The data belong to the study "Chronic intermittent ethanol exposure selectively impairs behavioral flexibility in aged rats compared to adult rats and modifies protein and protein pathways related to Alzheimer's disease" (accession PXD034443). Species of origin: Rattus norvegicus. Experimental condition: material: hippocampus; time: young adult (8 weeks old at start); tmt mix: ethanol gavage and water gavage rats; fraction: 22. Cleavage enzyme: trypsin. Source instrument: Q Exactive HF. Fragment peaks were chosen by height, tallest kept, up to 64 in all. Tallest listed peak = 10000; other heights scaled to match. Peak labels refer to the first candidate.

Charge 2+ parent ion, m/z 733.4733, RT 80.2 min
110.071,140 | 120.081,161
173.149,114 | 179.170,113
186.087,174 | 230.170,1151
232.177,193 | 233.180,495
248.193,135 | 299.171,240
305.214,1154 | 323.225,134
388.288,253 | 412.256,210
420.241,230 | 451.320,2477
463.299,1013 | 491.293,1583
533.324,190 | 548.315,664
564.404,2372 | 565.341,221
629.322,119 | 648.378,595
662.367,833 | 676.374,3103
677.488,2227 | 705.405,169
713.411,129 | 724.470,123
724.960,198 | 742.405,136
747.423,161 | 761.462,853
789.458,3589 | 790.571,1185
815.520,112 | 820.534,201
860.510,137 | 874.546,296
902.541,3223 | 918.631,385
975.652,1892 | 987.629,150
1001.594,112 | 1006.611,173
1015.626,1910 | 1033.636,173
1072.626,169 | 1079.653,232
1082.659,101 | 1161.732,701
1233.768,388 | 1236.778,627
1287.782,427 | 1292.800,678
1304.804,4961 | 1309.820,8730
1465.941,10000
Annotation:
mz,ion
451.320,y1 +K(+304.21)
564.404,y2 +L
677.488,y3 +I
790.571,y4 +I
918.631,y5 +Q
975.652,y6 +G
491.293,b1 +(+304.21)-W
548.315,b2 +G
676.374,b3 +Q
789.458,b4 +I
902.541,b5 +I
1015.626,b6 +L
463.299,a1
648.378,a3
761.462,a4
874.546,a5
987.629,a6
724.470,parent-H2O++
724.960,parent-NH3++
1465.941,parent
186.087,internal GQ
299.171,internal GQI
412.256,internal GQII
305.214,whole tag
Sequence: (+304.21)-WGQIILK(+304.21) 99%
Modified residues: a TMTpro tag on the N-terminus and a TMTpro tag on K7 | Molecular formula: C58[13C]14H118N12[15N]4O15 | Error: +0.5 ppm | Backbone bonds with an ion: 6 of 6 | Protein match: Aminopeptidase B (Rnpep, O09175) | Order not shown by the fragments: none